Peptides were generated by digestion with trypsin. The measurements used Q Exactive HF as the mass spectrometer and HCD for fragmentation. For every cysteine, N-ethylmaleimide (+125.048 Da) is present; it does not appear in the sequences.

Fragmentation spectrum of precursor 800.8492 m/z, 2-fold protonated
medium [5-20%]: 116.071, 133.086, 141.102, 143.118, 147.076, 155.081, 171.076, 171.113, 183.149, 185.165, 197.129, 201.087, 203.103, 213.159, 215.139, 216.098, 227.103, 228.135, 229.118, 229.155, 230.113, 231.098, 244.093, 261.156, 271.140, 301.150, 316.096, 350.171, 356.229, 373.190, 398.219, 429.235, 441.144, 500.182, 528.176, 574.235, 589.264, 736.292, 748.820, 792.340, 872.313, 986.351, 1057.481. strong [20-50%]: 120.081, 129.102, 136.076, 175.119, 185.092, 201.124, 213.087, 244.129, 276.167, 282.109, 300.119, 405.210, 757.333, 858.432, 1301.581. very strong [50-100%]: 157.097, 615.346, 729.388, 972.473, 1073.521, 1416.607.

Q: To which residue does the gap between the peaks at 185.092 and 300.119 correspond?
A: The two peaks differ by 115.027; this matches aspartate (D), residue mass 115.027.

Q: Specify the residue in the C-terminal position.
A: The residue is arginine (R).

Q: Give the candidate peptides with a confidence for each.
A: SPDCTNENPLETR
Posterior probability: 0.99

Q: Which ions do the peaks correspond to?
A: 175.12: y1 | 276.17: y2 | 405.21: y3 | 615.35: y5 | 729.39: y6 | 858.43: y7 | 972.47: y8 | 1073.52: y9 | 1301.58: y10 | 1416.61: y11 | 757.33: y12++ | 185.09: b2 | 300.12: b3 | 528.18: b4 | 872.31: b7 | 986.35: b8 | 748.82: y12-NH3++ | 282.11: b3-H2O | 157.10: a2 | 500.18: a4 | 792.34: precursor-NH3++ | 203.10: int(ET-CO) | 213.09: int(PD) | 216.10: int(TN) | 231.10: int(ET) | 244.09: int(NE) | 441.14: int(PDC)

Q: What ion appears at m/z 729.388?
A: m/z 729.388 is assigned as y6, that is, the last 6 residues (NPLETR), charge 1+.

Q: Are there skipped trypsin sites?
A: No missed sites.

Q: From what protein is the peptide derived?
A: Sodium/potassium-transporting ATPase subunit alpha (eat-6, Q27461), residues 206 to 218.

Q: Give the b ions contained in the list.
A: b2, b3, b4, b7 and b8.